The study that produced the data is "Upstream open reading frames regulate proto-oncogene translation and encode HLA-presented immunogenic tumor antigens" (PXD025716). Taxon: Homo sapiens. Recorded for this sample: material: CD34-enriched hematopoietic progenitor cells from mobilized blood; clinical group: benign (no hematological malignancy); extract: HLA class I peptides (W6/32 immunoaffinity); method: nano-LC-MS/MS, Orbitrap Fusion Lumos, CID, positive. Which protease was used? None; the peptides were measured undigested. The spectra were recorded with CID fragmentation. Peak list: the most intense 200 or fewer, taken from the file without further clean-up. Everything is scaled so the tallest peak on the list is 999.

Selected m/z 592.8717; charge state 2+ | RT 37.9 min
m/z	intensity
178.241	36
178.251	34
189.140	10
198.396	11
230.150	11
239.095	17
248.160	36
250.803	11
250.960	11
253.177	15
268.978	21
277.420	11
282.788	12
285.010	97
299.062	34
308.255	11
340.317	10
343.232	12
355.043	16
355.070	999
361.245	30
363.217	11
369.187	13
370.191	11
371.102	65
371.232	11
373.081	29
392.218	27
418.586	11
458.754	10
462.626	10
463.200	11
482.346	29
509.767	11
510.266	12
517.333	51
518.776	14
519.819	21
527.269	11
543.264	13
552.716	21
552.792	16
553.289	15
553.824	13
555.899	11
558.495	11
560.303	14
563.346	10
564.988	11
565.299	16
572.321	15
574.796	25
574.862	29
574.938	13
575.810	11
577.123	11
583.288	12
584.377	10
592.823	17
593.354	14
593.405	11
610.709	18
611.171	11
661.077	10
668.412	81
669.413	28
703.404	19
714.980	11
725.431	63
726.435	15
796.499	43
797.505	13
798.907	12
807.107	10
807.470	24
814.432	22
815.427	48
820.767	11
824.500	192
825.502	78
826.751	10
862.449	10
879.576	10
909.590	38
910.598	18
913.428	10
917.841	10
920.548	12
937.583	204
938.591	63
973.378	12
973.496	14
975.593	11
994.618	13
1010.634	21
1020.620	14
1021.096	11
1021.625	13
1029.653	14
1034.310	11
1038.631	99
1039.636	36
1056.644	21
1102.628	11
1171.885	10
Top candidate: RVLLGEGVLTK (confidence 50%); else RVLIGEGVLTK (confidence 50%)
These differ only by I and L, which have the same mass.
Observed mass: 1183.729 Da
Fragment annotation under the best match:
230.150,y2-H2O
248.160,y2
343.232,y3-H2O
361.245,y3
363.217,b7(2+)
482.346,b4
517.333,y5
519.819,b10(2+)
668.412,b6
669.413,b6 13C
703.404,y7
725.431,b7
726.435,b7 13C
796.499,a8
797.505,a8 13C
807.470,b8-NH3
824.500,b8
825.502,b8 13C
909.590,a9
910.598,a9 13C
920.548,b9-NH3
937.583,b9
938.591,b9 13C
1010.634,y10-H2O
1020.620,b10-H2O
1021.625,b10-H2O 13C
1038.631,b10
1039.636,b10 13C